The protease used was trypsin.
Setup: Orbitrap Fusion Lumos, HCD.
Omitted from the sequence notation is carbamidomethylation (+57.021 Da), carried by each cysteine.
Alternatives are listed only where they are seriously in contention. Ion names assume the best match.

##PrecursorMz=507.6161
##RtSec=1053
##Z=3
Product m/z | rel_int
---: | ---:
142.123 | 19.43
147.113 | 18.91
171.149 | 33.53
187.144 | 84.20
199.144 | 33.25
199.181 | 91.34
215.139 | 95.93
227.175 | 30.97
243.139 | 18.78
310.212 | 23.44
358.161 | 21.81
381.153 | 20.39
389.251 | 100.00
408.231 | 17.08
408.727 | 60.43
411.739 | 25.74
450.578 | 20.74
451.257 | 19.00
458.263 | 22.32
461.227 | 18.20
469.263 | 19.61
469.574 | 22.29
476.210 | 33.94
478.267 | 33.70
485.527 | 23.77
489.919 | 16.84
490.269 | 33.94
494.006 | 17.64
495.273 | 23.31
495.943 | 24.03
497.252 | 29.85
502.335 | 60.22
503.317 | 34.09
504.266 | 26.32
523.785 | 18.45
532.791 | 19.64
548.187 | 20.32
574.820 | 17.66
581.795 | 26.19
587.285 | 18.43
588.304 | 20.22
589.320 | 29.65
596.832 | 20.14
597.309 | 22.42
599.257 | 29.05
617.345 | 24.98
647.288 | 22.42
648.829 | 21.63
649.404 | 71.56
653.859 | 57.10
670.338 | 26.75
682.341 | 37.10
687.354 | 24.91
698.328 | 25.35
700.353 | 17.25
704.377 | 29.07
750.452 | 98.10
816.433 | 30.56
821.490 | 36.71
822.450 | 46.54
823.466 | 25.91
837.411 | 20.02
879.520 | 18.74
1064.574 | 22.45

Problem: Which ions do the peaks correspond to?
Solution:
147.11 y1
389.25 y2
502.34 y3
649.40 y4
750.45 y5
821.49 y6
1064.57 y8
532.79 y8++
597.31 y9++
653.86 y10++
704.38 y11++
215.14 b2
700.35 b6
523.79 y8-H2O++
588.30 y9-H2O++
310.21 b3-H2O
682.34 b6-H2O
187.14 a2
358.16 internal LED

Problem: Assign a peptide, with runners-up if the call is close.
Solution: LTLEDQATFIK[GG]K
Match confidence: 98%

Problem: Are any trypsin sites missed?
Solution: Zero.